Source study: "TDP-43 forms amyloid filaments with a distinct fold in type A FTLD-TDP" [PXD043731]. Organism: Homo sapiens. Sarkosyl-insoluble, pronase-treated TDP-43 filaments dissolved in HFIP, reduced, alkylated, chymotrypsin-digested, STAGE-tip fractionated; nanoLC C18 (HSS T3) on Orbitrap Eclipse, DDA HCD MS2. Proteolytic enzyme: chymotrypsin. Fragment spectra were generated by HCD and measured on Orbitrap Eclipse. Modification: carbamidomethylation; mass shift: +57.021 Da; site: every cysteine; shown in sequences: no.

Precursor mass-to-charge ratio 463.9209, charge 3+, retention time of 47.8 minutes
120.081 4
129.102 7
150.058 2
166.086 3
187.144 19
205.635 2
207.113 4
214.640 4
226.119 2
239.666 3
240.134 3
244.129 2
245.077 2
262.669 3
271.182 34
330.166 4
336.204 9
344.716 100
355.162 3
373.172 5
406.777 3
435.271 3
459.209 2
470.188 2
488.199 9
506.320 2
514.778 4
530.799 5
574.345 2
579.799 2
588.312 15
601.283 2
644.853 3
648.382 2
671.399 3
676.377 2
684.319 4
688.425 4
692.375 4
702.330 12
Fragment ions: 166.086 -> y1, 435.271 -> y3, 688.425 -> y5, 344.716 -> y5 2+, 530.799 -> y8 2+, 588.312 -> y9 2+, 644.853 -> y10 2+, 330.166 -> b3, 459.209 -> b4, 702.330 -> b6, 574.345 -> y4-NH3, 671.399 -> y5-NH3, 336.204 -> y5-NH3 2+, 579.799 -> y9-NH3 2+, 684.319 -> b6-H2O, 187.144 -> a2, 244.129 -> int KD, 245.077 -> int DE, 355.162 -> int DEK-H2O, 373.172 -> int DEK, 488.199 -> int DEKD, 120.081 -> immonium F
Leading candidate: TLDEKDPRRLF (very high)
Explained intensity: 72%
Species: Homo sapiens
Measured neutral mass: 1388.741 Da